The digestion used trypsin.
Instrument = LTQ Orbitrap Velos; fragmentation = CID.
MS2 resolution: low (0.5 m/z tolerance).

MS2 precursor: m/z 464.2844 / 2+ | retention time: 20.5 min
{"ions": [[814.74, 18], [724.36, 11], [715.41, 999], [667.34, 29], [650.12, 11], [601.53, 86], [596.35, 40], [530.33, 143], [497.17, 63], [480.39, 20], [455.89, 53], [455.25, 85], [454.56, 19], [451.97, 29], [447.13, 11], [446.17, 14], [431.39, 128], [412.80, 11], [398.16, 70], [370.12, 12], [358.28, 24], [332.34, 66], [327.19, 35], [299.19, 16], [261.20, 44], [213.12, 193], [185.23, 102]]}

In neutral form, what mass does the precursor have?
The calculation (m/z − 1.00728) × 2 returns 926.554 Da.

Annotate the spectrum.
y8: 715.41
b2: 213.12
y6: 530.33
y5: 431.39
a2: 185.23
y7: 601.53
p-H2O++: 455.25
b4: 398.16
y4: 332.34
b5: 497.17
y3: 261.20
b6: 596.35
b3: 327.19
b7: 667.34
y8++: 358.28

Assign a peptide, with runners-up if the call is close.
LVNAVVAGGK
Probability: 99%
Alternatives: none